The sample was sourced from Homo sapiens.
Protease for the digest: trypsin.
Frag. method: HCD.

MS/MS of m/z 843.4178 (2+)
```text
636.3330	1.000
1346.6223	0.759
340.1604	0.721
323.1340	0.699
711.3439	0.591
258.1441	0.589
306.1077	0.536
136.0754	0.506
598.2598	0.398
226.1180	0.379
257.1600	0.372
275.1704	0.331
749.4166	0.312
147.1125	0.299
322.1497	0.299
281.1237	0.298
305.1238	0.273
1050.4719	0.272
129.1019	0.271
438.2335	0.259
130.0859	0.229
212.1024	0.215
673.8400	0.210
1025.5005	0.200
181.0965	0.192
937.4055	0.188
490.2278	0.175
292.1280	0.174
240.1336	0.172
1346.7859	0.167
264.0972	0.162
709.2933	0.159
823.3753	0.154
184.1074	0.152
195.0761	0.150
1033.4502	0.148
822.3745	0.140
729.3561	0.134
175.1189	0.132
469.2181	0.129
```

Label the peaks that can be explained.
y1 +K: 147.1125
y2 +Q: 275.1704
y3 +Y: 438.2335
y5 +PT: 636.3330
y6 +L: 749.4166
y11^2: 673.8400
b2 +NP: 212.1024
b3 +Q: 340.1604
b8: 937.4055
y1-18: 129.1019
y1-17: 130.0859
y2-18: 257.1600
y2-17: 258.1441
y12-17^2: 729.3561
b2-17: 195.0761
b3-18: 322.1497
b3-17: 323.1340
a2: 184.1074
internal PQ: 226.1180
internal YQ: 292.1280
internal PSHF: 469.2181
internal PTYQ: 490.2278
internal PSHFE: 598.2598
internal PSHFEL: 711.3439
Y immonium: 136.0754

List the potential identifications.
NPQPSHFELPTYQK [almost certain, 99%]

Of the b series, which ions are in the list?
b2, b3 and b8.